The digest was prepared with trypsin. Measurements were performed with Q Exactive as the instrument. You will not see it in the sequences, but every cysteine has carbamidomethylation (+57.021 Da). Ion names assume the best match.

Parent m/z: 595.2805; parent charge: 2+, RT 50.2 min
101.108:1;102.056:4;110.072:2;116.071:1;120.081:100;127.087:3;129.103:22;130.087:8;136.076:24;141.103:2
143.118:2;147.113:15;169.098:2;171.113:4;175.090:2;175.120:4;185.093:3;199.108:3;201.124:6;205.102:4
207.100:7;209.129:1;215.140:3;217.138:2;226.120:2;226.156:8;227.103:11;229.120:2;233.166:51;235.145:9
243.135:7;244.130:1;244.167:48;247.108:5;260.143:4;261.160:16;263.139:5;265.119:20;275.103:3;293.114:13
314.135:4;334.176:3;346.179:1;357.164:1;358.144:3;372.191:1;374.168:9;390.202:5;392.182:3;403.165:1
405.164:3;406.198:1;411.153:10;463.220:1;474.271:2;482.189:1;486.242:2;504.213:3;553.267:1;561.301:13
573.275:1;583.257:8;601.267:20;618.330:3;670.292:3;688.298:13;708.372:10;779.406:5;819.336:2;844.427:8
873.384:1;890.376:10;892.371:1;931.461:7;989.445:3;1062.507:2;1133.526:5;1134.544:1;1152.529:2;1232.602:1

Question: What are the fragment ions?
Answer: y1 175.120 | y4 474.271 | y5 561.301 | y6 708.372 | y7 779.406 | b4 411.153 | b5 482.189 | y6-NH3++ 346.179 | immonium E 102.056 | immonium F 120.081

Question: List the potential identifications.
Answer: [Gln->pyro-Glu]-QSDPAFSGIER
Certainty: almost certain, 99%
Likely co-fragmented peptide: FLEYVAMSPEMKDPK/3 at m/z 595.63, with y1 147.113 | y2 244.167 | b2 261.160 | b3 390.202 | b4 553.267 | y5 618.330 | y7 844.427 | y8 931.461 | y11 1232.602